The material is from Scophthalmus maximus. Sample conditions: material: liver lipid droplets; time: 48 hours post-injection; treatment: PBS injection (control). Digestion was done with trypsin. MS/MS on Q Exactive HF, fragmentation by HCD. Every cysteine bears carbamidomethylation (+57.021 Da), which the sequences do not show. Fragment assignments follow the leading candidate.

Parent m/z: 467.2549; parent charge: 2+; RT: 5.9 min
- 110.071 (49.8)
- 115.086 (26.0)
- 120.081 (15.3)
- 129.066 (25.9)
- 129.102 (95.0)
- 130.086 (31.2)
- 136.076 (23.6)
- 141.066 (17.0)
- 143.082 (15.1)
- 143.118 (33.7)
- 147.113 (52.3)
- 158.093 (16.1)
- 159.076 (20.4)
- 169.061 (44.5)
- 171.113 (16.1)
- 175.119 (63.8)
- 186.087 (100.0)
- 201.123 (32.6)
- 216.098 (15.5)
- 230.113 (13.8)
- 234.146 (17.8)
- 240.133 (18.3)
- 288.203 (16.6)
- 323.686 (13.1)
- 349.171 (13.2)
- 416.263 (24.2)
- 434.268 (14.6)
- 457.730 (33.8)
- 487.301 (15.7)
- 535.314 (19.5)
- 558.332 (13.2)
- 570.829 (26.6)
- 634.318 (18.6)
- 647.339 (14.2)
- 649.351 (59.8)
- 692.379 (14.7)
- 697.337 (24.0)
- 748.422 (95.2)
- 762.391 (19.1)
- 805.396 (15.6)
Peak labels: [(147.113, "y1"), (234.146, "y2"), (434.268, "y4"), (535.314, "y5"), (649.351, "y6"), (748.422, "y7"), (186.087, "b2"), (129.102, "y1-H2O"), (130.086, "y1-NH3"), (169.061, "b2-NH3"), (158.093, "a2")]
Top candidate: GQVNTSISK
Match confidence: 99%
PTMs: none; Molecular formula: C38H68N12O15; Monoisotopic mass: 932.4927 Da; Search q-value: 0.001; Precursor neutral mass: 932.495 Da; Order not shown by the fragments: G1-Q2, S6-I7